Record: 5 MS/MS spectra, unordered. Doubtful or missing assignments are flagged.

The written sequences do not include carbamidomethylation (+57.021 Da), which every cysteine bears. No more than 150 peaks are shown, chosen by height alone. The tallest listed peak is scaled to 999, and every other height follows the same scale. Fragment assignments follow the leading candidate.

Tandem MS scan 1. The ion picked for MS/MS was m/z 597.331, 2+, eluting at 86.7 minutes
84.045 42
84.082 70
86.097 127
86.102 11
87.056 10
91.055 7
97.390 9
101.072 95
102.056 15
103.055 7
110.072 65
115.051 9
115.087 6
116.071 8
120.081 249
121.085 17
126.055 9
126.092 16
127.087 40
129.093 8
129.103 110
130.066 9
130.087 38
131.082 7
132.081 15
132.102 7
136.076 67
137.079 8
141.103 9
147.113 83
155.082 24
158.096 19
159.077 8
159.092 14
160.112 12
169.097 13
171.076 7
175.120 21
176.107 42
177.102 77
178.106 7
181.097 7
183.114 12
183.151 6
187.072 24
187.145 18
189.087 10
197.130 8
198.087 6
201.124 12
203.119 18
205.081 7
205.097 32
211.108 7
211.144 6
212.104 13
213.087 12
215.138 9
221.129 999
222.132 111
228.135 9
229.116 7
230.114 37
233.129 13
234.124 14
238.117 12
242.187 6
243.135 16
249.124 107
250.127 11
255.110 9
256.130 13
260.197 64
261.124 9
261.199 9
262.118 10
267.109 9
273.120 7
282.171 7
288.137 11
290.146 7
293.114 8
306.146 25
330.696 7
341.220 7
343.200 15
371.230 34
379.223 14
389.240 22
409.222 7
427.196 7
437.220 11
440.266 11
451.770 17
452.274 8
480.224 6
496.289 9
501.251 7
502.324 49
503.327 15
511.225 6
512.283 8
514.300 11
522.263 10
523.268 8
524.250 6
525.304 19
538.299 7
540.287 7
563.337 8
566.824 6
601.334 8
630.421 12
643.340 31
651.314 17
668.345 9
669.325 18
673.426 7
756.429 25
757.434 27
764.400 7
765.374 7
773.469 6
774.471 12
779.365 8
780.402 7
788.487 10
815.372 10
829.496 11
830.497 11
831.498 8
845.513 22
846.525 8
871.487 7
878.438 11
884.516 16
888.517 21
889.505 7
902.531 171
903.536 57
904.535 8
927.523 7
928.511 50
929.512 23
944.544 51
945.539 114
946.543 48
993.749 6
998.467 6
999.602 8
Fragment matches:
84.045  immonium E-H2O
84.082  immonium K-NH3
86.097  immonium L/I
87.056  internal GG-CO
102.056  immonium E
115.051  internal GG
120.081  immonium F
121.085  immonium F 13C
129.103  y1-H2O
130.087  y1-NH3
131.082  internal GT-CO
147.113  y1
159.077  internal GT
177.102  internal FG-CO
178.106  internal FG-CO 13C
205.097  internal FG
215.138  internal LE-CO
221.129  a2
222.132  a2 13C
242.187  y2-H2O
243.135  internal LE
249.124  b2
250.127  b2 13C
260.197  y2
261.199  y2 13C
262.118  internal FGG
273.120  internal GGGT
288.137  b3-H2O
306.146  b3
371.230  y3-H2O
379.223  y6-NH3++
389.240  y3
502.324  y4
503.327  y4 13C
538.299  y10-NH3++
673.426  y5
774.471  y6
871.487  y8-NH3
888.517  y8
927.523  y9-H2O
928.511  y9-NH3
929.512  y9-NH3 13C
945.539  y9
946.543  y9 13C
Top candidate: TFGGGTK[Carbamyl]LEIK (less likely) / TFGGGTK[Carbamyl]LELK (less likely) / [Carbamyl]-TFGGGTKLEIK (less likely)

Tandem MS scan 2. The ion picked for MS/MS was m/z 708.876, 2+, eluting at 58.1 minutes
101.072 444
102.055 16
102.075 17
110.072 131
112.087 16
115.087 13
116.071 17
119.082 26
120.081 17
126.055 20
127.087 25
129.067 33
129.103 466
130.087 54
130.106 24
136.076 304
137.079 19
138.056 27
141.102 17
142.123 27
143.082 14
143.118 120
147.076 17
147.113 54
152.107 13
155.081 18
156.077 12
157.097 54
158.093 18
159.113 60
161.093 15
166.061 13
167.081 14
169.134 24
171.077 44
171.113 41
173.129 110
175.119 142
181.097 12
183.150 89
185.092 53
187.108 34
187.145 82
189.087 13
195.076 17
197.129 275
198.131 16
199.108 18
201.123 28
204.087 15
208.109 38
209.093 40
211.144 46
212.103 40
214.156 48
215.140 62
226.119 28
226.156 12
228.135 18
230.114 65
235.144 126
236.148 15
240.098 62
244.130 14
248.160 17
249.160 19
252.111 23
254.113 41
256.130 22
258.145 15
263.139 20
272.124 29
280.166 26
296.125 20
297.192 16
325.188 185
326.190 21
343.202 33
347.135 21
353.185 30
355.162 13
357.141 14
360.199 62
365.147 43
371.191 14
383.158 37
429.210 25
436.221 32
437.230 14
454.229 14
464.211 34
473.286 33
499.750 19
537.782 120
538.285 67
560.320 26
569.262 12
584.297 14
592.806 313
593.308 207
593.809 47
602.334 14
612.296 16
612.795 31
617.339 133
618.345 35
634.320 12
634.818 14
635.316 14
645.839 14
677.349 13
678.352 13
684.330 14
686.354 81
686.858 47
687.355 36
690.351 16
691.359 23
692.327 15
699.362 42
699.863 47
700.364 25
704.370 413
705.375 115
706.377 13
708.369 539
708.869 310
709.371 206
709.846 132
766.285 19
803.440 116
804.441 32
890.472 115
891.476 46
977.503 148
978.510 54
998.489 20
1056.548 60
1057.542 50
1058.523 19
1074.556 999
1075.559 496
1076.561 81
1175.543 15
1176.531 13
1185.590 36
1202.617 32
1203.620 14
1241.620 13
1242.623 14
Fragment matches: no ion series assigned
Top candidate: no confident match

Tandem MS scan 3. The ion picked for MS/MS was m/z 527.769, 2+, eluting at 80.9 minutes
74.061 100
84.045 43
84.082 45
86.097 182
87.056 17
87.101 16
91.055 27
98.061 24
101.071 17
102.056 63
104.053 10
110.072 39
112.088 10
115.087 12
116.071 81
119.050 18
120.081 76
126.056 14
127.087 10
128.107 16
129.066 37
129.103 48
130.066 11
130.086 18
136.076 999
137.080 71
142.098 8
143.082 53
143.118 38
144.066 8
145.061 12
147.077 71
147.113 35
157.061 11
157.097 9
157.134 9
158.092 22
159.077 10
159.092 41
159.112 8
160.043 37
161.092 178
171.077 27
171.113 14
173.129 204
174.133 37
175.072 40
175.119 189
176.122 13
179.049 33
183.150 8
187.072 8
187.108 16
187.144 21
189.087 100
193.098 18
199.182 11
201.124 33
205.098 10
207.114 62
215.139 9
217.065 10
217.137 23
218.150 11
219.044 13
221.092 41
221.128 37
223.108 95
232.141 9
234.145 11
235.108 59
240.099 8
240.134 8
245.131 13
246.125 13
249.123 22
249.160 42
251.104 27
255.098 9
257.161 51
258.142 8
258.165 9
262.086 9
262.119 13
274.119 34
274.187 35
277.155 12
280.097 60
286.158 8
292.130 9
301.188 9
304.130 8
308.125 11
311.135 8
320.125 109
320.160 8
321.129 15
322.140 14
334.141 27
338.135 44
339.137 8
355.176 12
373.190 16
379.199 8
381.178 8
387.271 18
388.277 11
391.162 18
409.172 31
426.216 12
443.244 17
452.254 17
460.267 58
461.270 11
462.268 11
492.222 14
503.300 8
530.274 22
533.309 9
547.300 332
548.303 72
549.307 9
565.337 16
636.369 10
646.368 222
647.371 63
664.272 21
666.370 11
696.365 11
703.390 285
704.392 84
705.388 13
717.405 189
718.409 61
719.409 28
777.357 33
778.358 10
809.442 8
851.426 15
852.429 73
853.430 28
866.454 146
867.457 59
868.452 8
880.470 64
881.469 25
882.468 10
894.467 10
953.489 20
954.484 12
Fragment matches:
74.061  a1
112.088  immonium R-NH3
129.103  internal GV-CO
136.076  immonium Y
137.080  immonium Y 13C
157.097  internal GV
158.092  y1-NH3
159.092  immonium W
159.112  internal VS-CO
161.092  a2
171.077  b2-H2O
175.119  y1
176.122  y1 13C
187.108  internal VS
189.087  b2
193.098  internal YG-CO
221.092  internal YG
223.108  internal SY-CO
246.125  internal SW-CO
251.104  internal SY
257.161  y2-NH3
258.165  y2-NH3 13C
274.119  internal SW
274.187  y2
286.158  internal WV
308.125  internal SYG
320.160  internal YGV
334.141  b3-H2O
355.176  internal VSW-H2O
373.190  internal VSW
381.178  a4
391.162  b4-H2O
409.172  b4
443.244  y3-NH3
460.267  y3
461.270  y3 13C
530.274  y4-NH3
547.300  y4
548.303  y4 13C
549.307  y4 13C2
646.368  y5
647.371  y5 13C
703.390  y6
704.392  y6 13C
866.454  y7
867.457  y7 13C
953.489  y8
954.484  y8 13C
Top candidate: TSYGVSWVR (almost certain)
Elemental formula: C48H71N13O14
Backbone bonds with an ion: 8 of 8

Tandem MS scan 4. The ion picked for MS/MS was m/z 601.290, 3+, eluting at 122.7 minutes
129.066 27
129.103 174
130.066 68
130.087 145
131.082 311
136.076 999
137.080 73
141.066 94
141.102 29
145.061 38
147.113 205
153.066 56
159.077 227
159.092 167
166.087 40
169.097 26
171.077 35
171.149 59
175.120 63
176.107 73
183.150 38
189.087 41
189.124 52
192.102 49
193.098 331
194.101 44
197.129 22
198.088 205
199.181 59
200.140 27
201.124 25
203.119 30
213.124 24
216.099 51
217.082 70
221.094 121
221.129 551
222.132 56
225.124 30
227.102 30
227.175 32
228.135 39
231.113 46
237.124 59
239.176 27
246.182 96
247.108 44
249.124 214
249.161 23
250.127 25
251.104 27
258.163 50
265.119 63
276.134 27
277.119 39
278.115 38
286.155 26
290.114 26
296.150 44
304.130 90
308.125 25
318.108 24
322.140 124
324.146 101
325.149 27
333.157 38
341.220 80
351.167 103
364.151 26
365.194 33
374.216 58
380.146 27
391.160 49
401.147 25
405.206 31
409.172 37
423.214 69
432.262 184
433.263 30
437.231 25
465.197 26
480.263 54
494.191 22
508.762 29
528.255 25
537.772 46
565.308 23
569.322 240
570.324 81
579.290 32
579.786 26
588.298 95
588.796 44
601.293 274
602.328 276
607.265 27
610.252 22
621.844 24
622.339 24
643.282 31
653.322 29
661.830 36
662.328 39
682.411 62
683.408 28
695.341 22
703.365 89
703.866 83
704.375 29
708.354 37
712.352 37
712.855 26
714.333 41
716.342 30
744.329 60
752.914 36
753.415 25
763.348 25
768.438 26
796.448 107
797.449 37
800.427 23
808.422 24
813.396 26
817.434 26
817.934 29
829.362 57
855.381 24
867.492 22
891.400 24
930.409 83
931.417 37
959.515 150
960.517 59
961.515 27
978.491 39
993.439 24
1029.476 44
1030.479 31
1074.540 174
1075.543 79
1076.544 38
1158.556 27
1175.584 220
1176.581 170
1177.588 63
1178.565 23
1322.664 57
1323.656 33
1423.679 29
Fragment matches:
129.103  y1-H2O
130.087  y1-NH3
131.082  a2
136.076  immonium Y
137.080  immonium Y 13C
141.066  b2-H2O
147.113  y1
159.077  b2
159.092  immonium W
198.088  b3-H2O
216.099  b3
246.182  y2
290.114  internal SGY-H2O
304.130  internal GYT-H2O
308.125  internal SGY
322.140  internal GYT
409.172  internal SGYT
432.262  y3
433.263  y3 13C
579.290  y9-H2O++
588.298  y9++
588.796  y9++ 13C
601.293  prec+++
653.322  y10-NH3++
661.830  y10++
662.328  y10++ 13C
712.352  y11++
712.855  y11++ 13C
813.396  y13-H2O++
1158.556  y9-NH3
1175.584  y9
1176.581  y9 13C
1177.588  y9 13C2
1322.664  y10
1323.656  y10 13C
Top candidate: ASGYTFPSYWIN[Ammonia-loss]WVK (more likely than not)

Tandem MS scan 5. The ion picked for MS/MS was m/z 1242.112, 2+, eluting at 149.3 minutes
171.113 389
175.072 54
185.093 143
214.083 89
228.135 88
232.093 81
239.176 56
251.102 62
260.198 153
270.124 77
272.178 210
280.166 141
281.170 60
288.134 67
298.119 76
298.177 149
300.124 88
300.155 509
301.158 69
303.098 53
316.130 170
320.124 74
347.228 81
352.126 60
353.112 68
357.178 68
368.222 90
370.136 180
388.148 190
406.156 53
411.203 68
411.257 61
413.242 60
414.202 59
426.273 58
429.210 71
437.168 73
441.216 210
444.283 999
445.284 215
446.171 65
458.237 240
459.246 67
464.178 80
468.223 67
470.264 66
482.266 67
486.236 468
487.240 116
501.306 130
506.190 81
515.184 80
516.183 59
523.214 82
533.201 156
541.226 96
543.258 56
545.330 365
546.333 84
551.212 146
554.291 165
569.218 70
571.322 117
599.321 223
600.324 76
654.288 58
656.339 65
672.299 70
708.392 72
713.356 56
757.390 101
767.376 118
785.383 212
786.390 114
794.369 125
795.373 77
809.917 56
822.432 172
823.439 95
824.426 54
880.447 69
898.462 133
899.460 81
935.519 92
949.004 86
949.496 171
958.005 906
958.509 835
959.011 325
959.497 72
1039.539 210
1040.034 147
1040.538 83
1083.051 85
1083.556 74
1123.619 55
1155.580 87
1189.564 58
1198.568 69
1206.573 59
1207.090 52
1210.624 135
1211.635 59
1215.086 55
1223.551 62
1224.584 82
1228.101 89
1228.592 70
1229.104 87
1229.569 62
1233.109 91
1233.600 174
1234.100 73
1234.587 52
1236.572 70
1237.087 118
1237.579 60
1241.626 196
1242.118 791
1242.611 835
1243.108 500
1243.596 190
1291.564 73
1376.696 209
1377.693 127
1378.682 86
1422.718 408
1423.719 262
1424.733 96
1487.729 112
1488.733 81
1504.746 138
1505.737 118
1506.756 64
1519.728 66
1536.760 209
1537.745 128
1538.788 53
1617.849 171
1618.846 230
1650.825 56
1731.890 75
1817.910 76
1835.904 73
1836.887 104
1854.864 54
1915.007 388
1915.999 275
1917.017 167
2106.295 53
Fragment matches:
260.198  y2
347.228  y3
411.203  b3-H2O
426.273  y4-H2O
429.210  b3
444.283  y4
445.284  y4 13C
545.330  y5
546.333  y5 13C
571.322  a5
599.321  b5
600.324  b5 13C
708.392  y6
822.432  y7
823.439  y7 13C
935.519  y8
1233.109  prec-H2O++
1233.600  prec-NH3++
1234.100  prec-NH3++ 13C
1236.572  b11-H2O
1237.579  b11-H2O 13C
1242.118  prec++
1242.611  prec++ 13C
1243.108  prec++ 13C2
Top candidate: LEWIGEINPDSYMINYTPSLK (more likely than not) / LEWGIEINPDSYMINYTPSLK (less likely)

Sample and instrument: The digesting enzyme was trypsin. Setup: Q Exactive HF, HCD.